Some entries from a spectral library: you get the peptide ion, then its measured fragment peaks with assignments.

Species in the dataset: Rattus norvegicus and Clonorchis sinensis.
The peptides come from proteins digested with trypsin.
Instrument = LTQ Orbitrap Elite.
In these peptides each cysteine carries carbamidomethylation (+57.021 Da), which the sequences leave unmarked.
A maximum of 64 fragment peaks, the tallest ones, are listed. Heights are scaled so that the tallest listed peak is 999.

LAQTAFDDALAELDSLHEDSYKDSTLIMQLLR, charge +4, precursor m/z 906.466
101.072 (563) (immonium Q)
110.072 (469) (immonium H)
120.081 (999) (immonium F)
129.105 (200)
145.099 (272)
157.134 (610) (a2)
173.095 (245)
175.120 (435) (y1)
185.096 (227)
185.129 (527) (b2)
191.122 (285)
200.106 (201)
201.091 (250)
202.123 (166)
212.108 (282)
213.091 (146)
219.116 (200) (AF internal)
230.117 (261)
231.063 (437) (DD internal)
239.120 (138)
266.118 (200)
267.112 (160) (HE internal)
283.145 (280)
288.207 (223) (y2)
300.159 (177) (DAL internal)
301.155 (162)
302.101 (554) (DDA internal)
313.193 (318) (b3)
339.209 (164)
373.199 (148)
378.131 (666) (FDD internal)
382.142 (202)
401.294 (179) (y3)
415.188 (162) (DDAL internal)
449.174 (309)
469.174 (136)
520.210 (130)
529.353 (242) (y4)
628.824 (150)
660.391 (518) (y5)
695.342 (142)
773.473 (551) (y6)
886.554 (247) (y7)
887.574 (149)
975.000 (289) (y16++)
975.495 (412) (y16++ M+1)
987.611 (208) (y8)
1074.638 (661) (y9)
1075.658 (462)
1076.068 (191)
1133.577 (169)
1189.655 (584) (y10)
1254.129 (274)
1289.151 (213) (y22++)
1290.151 (432)
1317.763 (286) (y11)
1346.199 (152)
1567.839 (305) (y13)
1568.871 (482)
1682.857 (262) (y14)
1683.879 (318)
1811.941 (149) (y15)
1812.917 (386)
1949.976 (221)
Confidence: 99%

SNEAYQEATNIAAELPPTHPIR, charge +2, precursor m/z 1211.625
101.071 (147) (immonium Q)
110.072 (379) (immonium H)
120.082 (143)
129.103 (227)
136.077 (497) (immonium Y)
147.114 (192)
157.061 (87)
175.120 (335) (y1)
181.099 (113)
183.151 (112) (LP-CO internal)
185.057 (172) (b2-NH3)
201.088 (173) (EA internal)
202.084 (780) (b2)
207.113 (95)
211.146 (103) (LP internal)
216.098 (86) (TN internal)
226.157 (116)
235.118 (123) (HP internal)
244.094 (167) (NE internal)
244.167 (527)
258.110 (230) (QE internal)
284.124 (84)
292.131 (243) (YQ internal)
296.162 (113) (PPT internal)
312.119 (89)
313.117 (109) (b3-H2O)
314.100 (245) (b3-NH3)
315.131 (155) (NEA internal)
329.152 (121)
331.127 (781) (b3)
357.143 (107)
368.233 (177) (y3-NH3)
384.154 (121) (b4-H2O)
385.138 (296) (b4-NH3)
385.258 (484) (y3)
389.193 (92)
399.153 (85)
402.165 (484) (b4)
405.226 (245)
421.174 (105) (YQE internal)
433.223 (397) (PPTH internal)
468.173 (82)
522.319 (230) (y4)
720.419 (179) (y6)
757.438 (127)
800.450 (403) (y7-NH3)
817.475 (999) (y7)
927.400 (86)
930.559 (311) (y8)
943.436 (262)
944.435 (308)
1059.591 (97)
1130.644 (240) (y10)
1156.523 (138)
1157.509 (108)
1201.680 (438) (y11)
1314.770 (165) (y12)
1428.807 (152) (y13)
1529.858 (190) (y14)
1600.914 (198)
1601.891 (133)
1729.920 (137) (y16)
1730.946 (104)
1840.924 (81)
Confidence: 99%